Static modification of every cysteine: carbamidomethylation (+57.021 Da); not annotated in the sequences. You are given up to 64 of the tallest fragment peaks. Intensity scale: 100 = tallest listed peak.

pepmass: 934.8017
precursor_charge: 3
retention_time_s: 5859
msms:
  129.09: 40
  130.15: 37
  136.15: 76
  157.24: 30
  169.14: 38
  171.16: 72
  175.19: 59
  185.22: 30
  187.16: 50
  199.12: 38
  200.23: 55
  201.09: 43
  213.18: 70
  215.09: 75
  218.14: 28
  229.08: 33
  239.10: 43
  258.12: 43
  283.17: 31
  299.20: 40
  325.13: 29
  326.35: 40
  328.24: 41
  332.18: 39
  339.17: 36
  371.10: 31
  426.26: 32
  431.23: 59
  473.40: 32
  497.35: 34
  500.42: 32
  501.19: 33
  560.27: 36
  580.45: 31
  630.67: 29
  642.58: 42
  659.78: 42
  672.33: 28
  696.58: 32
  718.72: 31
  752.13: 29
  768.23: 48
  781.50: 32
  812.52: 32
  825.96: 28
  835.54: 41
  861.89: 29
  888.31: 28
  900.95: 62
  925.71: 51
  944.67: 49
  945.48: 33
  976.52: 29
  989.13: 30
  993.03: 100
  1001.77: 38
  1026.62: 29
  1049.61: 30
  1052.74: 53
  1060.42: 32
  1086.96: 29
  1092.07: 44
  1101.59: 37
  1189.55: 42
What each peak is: 175.19 = y1; 560.27 = y5; 976.52 = y9; 781.50 = y14++; 630.67 = y17+++; 1001.77 = y18++; 1101.59 = y20++; 157.24 = b2; 371.10 = b4; 129.09 = a2; 672.33 = a7; 136.15 = immonium Y
Sequence: GVITDDVTIAQQALTHYDVSDNASLR
Est. probability: 90%
Lower-ranked matches: nothing close
Modifications: none | Formula: C119H192N34O44 | Calculated monoisotopic mass: 2801.3832 Da | Mass error: +0.0 ppm | Cleavages seen: 9 of 25 | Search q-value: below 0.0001 | Organism: Mycolicibacterium smegmatis | Residues the ladder does not order: G1-V2, I3-T4, V7-T8, A10-Q12, A13-Y17, D18-D21, N22-L25

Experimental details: Species sampled: Mycolicibacterium smegmatis. Sample details: material: whole cells; medium: Middlebrook 7H9; time: mid-exponential phase (OD600 0.8); genotype: wild type. Digestion was done with trypsin. Instrument used: Orbitrap Fusion. Fragment m/z values are accurate only to about 0.5.